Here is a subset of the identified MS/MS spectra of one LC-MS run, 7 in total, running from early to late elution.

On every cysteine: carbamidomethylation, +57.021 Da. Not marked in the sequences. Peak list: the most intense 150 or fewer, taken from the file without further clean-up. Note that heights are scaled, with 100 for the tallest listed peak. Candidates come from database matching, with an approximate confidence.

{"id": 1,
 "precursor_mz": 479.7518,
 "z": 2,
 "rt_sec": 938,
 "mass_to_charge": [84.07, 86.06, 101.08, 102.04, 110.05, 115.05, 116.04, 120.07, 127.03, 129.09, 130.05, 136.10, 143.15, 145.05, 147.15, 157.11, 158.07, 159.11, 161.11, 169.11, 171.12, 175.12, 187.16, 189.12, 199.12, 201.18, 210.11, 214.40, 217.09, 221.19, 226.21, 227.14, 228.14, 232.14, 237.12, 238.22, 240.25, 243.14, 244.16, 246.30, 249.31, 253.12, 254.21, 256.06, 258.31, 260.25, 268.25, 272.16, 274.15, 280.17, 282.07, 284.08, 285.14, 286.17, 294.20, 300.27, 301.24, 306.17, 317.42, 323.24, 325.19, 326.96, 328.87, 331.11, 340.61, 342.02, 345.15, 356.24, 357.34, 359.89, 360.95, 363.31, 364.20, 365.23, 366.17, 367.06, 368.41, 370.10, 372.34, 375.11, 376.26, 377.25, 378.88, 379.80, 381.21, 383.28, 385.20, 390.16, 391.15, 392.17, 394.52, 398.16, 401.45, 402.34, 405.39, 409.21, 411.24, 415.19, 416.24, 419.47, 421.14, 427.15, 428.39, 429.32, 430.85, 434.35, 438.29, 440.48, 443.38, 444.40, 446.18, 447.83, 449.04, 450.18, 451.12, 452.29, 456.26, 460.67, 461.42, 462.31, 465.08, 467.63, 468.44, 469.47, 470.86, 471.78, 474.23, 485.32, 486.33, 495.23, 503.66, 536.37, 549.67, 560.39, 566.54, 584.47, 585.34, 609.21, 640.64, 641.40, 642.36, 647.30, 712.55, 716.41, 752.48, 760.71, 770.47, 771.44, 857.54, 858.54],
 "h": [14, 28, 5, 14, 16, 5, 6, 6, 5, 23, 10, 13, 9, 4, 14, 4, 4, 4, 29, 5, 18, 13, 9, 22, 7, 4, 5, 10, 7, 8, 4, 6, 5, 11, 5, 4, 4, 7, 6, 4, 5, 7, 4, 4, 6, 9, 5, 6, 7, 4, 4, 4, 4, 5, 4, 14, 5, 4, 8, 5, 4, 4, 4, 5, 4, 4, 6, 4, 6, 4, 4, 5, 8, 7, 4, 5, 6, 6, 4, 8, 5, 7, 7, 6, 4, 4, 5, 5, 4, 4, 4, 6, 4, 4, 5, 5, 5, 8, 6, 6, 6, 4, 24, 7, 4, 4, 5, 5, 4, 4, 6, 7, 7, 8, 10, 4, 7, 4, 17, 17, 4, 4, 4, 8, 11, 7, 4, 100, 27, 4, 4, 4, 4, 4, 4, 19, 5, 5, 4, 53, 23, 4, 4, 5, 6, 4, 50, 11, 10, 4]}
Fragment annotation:
y5 485.32
y7 641.40
y8 770.47
a2 161.11
y5 isotope 486.33
y4 428.39
y7 isotope 642.36
b2 189.12
y6 584.47
b2-H2O 171.12
y1 175.12
prec-H2O^2+ 470.86
y8 isotope 771.44
y2 232.14
y9 857.54
b4 375.11
b5-H2O 456.26
y6 isotope 585.34
b5 474.23
y9 isotope 858.54
Ranked matches:
- TSEGVGPVGR (99%)
Cleavages seen: 8 of 9
Source protein: 2-C-methyl-D-erythritol 2,4-cyclodiphosphate synthase (TGME49_255690, S8F0G8)

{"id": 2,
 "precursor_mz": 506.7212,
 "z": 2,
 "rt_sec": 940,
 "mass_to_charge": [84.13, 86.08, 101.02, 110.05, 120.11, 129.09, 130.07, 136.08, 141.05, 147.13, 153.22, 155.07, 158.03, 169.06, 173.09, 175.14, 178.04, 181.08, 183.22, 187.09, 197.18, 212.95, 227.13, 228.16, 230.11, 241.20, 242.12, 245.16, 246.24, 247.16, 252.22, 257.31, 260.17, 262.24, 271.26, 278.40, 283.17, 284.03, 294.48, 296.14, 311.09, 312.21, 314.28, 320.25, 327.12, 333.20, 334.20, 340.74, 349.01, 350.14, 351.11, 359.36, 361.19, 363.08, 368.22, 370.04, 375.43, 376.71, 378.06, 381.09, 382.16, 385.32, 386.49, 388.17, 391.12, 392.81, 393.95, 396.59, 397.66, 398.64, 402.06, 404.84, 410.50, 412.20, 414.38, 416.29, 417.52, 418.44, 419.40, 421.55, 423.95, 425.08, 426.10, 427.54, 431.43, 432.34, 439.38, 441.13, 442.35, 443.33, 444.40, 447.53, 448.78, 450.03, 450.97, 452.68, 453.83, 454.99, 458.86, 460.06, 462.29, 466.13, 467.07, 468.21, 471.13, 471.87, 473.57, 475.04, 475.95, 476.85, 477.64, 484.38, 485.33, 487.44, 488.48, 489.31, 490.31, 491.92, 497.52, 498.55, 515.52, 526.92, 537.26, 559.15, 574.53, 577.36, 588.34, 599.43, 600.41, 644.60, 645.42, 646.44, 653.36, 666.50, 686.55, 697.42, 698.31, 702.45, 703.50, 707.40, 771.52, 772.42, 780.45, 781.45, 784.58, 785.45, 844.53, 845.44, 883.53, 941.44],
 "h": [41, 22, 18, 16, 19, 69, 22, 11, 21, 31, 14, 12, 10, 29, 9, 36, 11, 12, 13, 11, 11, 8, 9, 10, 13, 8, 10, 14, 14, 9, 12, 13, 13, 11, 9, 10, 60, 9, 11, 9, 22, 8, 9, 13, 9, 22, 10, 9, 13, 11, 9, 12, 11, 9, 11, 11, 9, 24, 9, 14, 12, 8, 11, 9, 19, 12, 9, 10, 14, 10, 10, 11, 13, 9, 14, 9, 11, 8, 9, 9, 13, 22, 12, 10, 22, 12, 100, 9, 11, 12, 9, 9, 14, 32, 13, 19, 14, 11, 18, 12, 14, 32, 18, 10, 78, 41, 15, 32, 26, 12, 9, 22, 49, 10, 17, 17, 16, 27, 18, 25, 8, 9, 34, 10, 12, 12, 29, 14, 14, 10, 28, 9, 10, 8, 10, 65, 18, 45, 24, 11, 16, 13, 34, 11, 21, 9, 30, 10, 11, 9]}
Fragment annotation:
y8^2+ 471.13
y6 697.42
y1 175.14
y5 537.26
b2 169.06
y3 333.20
a2 141.05
imm(F) 120.11
y6 isotope 698.31
y8 941.44
Ranked matches:
- APM[+15.9949]CGFSAR (99%)
Cleavages seen: 6 of 8
Source protein: Glutaredoxin-related protein (TGME49_268730, S8EXQ9)

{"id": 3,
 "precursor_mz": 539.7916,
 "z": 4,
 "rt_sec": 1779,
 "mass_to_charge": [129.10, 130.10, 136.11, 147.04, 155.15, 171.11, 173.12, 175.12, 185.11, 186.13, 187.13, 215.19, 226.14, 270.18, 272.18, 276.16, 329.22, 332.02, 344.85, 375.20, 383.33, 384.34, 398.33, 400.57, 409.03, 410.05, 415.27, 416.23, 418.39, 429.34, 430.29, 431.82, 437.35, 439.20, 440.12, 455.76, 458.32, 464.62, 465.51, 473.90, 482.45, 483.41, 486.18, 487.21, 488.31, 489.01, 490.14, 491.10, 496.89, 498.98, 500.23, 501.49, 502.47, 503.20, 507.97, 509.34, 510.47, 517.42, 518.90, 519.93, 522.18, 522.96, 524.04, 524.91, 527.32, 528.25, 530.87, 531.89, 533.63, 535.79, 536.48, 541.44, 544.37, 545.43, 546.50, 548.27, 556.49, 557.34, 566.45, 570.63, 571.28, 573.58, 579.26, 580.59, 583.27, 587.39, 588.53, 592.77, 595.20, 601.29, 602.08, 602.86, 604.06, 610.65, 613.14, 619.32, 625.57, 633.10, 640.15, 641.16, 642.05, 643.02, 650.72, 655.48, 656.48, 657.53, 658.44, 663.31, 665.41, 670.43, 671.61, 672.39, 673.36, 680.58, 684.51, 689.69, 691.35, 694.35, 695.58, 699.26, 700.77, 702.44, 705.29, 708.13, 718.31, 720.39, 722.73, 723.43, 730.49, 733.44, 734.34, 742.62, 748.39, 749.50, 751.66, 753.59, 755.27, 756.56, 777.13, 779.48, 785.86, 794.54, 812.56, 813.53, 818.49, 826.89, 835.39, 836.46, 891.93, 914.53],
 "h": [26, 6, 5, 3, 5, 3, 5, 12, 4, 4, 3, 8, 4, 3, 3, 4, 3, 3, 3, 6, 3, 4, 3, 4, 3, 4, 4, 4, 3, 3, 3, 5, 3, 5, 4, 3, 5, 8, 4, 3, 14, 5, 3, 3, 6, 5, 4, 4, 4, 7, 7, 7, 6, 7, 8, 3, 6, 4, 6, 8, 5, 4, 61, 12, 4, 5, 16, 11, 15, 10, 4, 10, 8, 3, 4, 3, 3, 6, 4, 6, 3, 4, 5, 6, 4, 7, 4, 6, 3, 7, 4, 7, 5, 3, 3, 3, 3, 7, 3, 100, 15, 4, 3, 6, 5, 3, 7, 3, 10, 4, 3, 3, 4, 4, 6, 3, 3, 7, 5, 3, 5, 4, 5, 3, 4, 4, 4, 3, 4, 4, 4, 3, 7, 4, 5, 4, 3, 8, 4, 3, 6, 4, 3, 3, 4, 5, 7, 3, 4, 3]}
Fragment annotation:
y11^2+ 641.16
b13^3+ 524.04
y1 175.12
y12-H2O^3+ or y12-NH3^3+ 464.62
b6 748.39
y5 587.39
y4 488.31
b3 384.34
y2 276.16
b6 isotope 749.50
y6 702.44
y5 isotope 588.53
b5 691.35
b2 270.18
y8 914.53
Ranked matches:
- LRNM[+15.9949]CGKPLRPDDVLVTR (99%)
Cleavages seen: 11 of 17
Source protein: Uncharacterized protein (TGME49_239300, S8GG84)

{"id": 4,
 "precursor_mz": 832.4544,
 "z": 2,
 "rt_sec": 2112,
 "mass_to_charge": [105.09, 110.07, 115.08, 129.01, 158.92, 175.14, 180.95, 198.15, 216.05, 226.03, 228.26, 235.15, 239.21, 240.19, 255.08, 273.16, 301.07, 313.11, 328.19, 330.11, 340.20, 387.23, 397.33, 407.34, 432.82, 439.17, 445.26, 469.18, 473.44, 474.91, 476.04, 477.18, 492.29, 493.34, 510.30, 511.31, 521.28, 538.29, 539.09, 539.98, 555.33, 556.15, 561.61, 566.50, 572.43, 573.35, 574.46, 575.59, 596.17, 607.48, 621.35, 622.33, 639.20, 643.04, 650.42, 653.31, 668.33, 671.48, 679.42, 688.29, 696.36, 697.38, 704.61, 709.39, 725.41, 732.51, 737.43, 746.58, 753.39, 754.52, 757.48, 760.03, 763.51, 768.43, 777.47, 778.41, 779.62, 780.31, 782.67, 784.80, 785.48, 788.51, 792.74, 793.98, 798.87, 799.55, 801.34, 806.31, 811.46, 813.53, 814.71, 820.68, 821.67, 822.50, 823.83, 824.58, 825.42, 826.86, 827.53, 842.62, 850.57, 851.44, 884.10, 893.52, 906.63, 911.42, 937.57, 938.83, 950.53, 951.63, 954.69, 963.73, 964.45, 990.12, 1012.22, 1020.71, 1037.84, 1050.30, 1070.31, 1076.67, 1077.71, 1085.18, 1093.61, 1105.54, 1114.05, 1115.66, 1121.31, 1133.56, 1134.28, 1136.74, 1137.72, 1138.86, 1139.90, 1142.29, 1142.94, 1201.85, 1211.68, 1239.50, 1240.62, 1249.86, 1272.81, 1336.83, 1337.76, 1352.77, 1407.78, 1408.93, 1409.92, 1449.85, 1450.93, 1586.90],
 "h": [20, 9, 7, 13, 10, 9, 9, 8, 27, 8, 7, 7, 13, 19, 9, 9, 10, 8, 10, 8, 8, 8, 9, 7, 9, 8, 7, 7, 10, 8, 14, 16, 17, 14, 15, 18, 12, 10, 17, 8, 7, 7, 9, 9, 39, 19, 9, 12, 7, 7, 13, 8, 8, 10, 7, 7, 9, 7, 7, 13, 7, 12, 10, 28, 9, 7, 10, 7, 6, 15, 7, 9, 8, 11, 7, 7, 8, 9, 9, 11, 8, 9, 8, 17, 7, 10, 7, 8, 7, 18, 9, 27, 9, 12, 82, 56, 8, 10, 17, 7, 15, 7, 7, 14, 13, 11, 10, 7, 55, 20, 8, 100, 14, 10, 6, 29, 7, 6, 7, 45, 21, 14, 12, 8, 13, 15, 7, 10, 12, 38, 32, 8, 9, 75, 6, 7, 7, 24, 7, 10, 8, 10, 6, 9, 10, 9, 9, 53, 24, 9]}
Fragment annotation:
prec-H2O^2+ 823.83
y9 950.53
y5 572.43
y10 1136.74
y10 isotope 1137.72
y6 709.39
y9 isotope 951.63
b2-NH3 240.19
y5 isotope 573.35
b5-NH3 511.31
b7-NH3 754.52
b5-H2O 510.30
y9^2+ 476.04
y8 893.52
b2-H2O 239.21
b6-NH3 697.38
y7 822.50
b9-H2O 937.57
y13^2+ 704.61
b3 328.19
y12 1336.83
y13 1407.78
y11 1249.86
imm(H) 110.07
b4-H2O 397.33
y13 isotope 1408.93
y1 175.14
a4 or y3-NH3 387.23
b6-H2O 696.36
y5-NH3 555.33
b8 842.62
y12 isotope 1337.76
b7-H2O 753.39
Ranked matches:
- QKASLWGALHPATQR (99%)
Cleavages seen: 10 of 14
Source protein: Bax inhibitor 1, related protein (TGME49_255895, S8F3E8)

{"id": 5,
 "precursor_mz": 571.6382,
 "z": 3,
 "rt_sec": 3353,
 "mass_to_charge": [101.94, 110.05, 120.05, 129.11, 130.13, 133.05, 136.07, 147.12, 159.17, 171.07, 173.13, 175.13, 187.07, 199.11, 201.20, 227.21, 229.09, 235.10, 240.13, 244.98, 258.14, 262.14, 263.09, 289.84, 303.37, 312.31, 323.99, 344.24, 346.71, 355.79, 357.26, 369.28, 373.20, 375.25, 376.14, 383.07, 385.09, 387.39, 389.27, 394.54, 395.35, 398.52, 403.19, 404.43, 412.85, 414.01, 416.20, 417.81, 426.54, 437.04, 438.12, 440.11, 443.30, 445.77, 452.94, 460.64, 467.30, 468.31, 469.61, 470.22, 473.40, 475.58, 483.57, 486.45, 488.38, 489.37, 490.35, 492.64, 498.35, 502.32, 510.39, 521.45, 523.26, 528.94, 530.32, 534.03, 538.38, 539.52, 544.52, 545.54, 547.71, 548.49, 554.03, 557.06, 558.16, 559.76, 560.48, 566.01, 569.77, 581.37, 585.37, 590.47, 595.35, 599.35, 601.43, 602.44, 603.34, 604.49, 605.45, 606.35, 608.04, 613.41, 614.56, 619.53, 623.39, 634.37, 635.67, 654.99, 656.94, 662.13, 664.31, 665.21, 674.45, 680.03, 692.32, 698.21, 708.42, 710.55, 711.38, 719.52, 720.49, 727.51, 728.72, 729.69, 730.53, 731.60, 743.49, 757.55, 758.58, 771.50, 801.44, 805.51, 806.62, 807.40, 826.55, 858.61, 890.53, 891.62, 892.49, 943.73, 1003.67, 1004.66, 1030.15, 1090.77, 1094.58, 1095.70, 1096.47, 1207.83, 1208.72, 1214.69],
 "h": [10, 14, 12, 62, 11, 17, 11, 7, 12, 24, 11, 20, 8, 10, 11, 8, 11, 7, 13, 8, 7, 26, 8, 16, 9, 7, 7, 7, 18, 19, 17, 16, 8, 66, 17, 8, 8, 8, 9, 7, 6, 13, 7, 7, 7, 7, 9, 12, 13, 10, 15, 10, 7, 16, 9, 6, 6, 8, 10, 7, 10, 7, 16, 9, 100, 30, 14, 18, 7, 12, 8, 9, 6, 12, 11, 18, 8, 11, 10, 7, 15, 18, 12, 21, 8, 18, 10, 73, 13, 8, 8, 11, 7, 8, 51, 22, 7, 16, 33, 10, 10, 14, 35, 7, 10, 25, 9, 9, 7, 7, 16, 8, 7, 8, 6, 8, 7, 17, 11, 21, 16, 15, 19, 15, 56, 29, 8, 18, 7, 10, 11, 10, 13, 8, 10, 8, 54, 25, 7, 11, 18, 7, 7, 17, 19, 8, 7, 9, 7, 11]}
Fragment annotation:
y4 488.38
prec-H2O^3+ 566.01
y3 375.25
y6 730.53
y7 890.53
y5 601.43
y10^2+ 614.56
y4 isotope 489.37
y6 isotope 731.60
y2 262.14
y7 isotope 891.62
y5 isotope 602.44
b9^2+ 557.06
y1 175.13
b6^2+ 355.79
y8 1003.67
y3-H2O 357.26
y3 isotope 376.14
y7^2+ 445.77
imm(H) 110.05
b10^2+ 613.41
b2-H2O 240.13
y8^2+ 502.32
b5 623.39
b4-H2O 468.31
y8 isotope 1004.66
b2 258.14
b5^2+ 312.31
a5 595.35
b6-H2O 692.32
Ranked matches:
- EKEVHSLCELLISR (99%)
Cleavages seen: 11 of 13
Source protein: ATP-dependent metallopeptidase HflB subfamily protein (TGME49_202630, S8F993)

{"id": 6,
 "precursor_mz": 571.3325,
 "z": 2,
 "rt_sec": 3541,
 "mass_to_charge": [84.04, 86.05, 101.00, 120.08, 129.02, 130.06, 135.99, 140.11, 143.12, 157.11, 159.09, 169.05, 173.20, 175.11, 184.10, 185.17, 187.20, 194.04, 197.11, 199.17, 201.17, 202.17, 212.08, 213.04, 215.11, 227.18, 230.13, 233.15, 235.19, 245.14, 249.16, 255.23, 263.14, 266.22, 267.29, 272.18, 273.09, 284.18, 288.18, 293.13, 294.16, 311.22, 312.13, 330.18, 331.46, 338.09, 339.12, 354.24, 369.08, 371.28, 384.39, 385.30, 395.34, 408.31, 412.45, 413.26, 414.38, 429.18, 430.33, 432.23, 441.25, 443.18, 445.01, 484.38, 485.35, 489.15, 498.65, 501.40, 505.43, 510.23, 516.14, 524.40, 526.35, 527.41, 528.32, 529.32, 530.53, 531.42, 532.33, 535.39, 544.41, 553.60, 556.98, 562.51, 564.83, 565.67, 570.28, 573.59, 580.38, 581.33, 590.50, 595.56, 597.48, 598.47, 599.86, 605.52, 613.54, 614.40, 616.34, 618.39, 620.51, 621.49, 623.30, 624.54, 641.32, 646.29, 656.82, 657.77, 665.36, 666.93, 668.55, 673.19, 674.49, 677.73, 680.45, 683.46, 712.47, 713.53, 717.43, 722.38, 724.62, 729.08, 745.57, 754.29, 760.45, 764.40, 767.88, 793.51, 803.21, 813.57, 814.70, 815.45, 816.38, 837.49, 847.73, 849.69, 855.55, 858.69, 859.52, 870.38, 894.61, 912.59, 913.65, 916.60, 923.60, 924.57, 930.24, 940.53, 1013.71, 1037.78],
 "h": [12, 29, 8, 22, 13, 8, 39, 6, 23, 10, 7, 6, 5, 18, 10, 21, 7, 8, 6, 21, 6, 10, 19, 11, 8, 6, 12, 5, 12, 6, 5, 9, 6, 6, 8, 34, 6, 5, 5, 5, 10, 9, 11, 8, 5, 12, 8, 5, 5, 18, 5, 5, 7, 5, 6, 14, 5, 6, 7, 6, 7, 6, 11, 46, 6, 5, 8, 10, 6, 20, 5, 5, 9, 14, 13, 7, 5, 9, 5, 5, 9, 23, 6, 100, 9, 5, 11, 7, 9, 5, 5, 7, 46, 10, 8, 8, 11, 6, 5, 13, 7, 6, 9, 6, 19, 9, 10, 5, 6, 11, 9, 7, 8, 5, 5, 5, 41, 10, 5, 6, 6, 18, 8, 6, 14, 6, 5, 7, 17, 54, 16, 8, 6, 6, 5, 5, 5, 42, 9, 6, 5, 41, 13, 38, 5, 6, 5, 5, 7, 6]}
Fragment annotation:
prec-H2O^2+ 562.51
y7 813.57
y4 484.38
y5 597.48
y8 912.59
y6 712.47
y2 272.18
imm(L/I) 86.05
b6-NH3 641.32
b2-H2O 212.08
y3 371.28
y1 175.11
y7 isotope 814.70
b4-NH3 413.26
y8 isotope 913.65
b2 230.13
b3-NH3 312.13
y1-H2O 157.11
y6 isotope 713.53
y5 isotope 598.47
a2 202.17
y5-NH3 580.38
y2-NH3 255.23
b3-H2O 311.22
b4 430.33
y9 1013.71
y4 isotope 485.35
y8-H2O 894.61
y3-NH3 354.24
b4-NH3 isotope 414.38
Ranked matches:
- QTVTDILVPR (99%)
Cleavages seen: 9 of 9
Source protein: Uncharacterized protein (TGME49_215710, S8EVP9)

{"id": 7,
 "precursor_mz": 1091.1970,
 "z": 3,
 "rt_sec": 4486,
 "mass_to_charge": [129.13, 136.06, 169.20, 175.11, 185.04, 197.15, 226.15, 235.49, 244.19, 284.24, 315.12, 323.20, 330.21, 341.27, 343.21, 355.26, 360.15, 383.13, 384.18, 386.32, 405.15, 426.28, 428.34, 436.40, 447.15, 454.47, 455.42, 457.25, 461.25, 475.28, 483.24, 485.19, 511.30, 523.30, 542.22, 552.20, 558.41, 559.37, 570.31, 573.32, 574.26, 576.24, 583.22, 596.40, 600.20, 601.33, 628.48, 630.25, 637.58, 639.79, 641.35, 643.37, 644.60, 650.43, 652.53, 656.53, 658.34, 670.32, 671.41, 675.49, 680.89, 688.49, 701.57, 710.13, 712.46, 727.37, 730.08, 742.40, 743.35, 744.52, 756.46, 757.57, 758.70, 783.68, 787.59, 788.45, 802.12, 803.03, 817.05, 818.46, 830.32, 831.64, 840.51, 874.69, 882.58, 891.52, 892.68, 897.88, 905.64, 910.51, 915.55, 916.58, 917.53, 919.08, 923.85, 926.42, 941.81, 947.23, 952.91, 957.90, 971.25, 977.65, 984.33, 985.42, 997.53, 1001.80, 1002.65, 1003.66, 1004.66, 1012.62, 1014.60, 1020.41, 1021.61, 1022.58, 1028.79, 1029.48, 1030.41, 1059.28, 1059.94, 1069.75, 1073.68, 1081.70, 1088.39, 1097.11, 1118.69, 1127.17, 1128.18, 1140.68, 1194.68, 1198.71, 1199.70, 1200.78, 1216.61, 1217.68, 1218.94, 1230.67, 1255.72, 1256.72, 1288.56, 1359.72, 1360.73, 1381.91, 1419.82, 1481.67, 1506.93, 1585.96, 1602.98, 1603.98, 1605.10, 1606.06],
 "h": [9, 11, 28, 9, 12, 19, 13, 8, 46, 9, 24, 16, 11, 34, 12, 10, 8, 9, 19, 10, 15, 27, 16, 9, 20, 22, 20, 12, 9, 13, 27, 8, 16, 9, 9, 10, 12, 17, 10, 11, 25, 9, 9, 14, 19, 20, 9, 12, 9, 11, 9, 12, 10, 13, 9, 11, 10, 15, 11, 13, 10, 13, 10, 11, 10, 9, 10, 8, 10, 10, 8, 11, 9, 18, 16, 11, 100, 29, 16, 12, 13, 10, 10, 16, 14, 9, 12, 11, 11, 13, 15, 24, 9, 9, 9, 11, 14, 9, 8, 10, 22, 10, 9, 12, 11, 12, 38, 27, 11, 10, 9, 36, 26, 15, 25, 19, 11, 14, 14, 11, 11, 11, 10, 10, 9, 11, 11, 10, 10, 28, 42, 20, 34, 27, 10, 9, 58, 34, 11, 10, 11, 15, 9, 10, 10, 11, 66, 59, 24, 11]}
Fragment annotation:
y16^2+ 802.12
y16 1602.98
y16 isotope 1603.98
y13 1255.72
y2 244.19
y10 1002.65
b9 1020.41
y13 isotope 1256.72
b11 1216.61
y12 1198.71
b11 isotope 1217.68
y10 isotope 1003.66
b5 574.26
y21^2+ or b20-H2O^2+ 1028.79
b3 315.12
y8 787.59
y9 915.55
y2-H2O 226.15
b4 475.28
y6 558.41
y5 457.25
imm(Y) 136.06
y4 386.32
b14-H2O 1481.67
y1-H2O 129.13
Ranked matches:
- DAQCVTCGQPVPVSGLPSYGPVSQTQTAAAPK (99%)
Cleavages seen: 15 of 31
Source protein: Uncharacterized protein (TGME49_306190, A0A125YVN5)

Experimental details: This one is from Toxoplasma gondii. The protease used was trypsin. Instrument for these spectra: Orbitrap Eclipse. Fragment tolerance: 0.5 m/z.